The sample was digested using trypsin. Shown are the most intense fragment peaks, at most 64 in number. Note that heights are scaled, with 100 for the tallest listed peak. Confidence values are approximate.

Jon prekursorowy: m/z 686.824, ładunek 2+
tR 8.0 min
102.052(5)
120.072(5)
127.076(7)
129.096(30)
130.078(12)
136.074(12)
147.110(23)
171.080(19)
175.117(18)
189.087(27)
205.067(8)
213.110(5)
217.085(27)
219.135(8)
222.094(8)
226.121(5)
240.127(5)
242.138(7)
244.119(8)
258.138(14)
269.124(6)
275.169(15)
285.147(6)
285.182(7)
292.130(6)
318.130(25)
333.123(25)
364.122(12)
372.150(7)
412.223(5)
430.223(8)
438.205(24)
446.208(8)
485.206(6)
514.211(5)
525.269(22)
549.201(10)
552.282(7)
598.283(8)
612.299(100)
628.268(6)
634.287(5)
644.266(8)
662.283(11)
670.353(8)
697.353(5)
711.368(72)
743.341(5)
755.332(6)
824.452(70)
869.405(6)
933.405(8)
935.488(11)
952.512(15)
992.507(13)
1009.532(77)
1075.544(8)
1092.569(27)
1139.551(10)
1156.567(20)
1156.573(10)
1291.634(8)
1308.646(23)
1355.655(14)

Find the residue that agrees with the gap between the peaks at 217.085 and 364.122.
The distance between the peaks is 147.037, which fits the residue mass of methionine (M) with oxidation, 147.035.

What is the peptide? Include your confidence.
{"SEM[Oxidation]GQLVSSYQK": "99%"}

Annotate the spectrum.
y5 (612.299); y9 (1009.532); y6 (711.368); y7 (824.452); y10-CH4SO (1092.569); a2 (189.087); b2 (217.085); internal M[Oxidation]GQ (333.123); y4 (525.269); y10 (1156.567); y8 (952.512); y2 (275.169); y9-NH3 (992.507); b3 (364.122); immonium Y (136.074); y8-NH3 (935.488); b6 (662.283); b5 (549.201); y10-NH3 (1139.551); internal M[Oxidation]GQL (446.208); b6-H2O (644.266); b6-CH4SO (598.283); internal YQ (292.130); b7-H2O (743.341); a6 (634.287); b7-CH4SO (697.353)

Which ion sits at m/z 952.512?
m/z 952.512 is assigned as y8, that is, the last 8 residues (QLVSSYQK), charge 1+.

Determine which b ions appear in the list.
b2, b3, b5 and b6.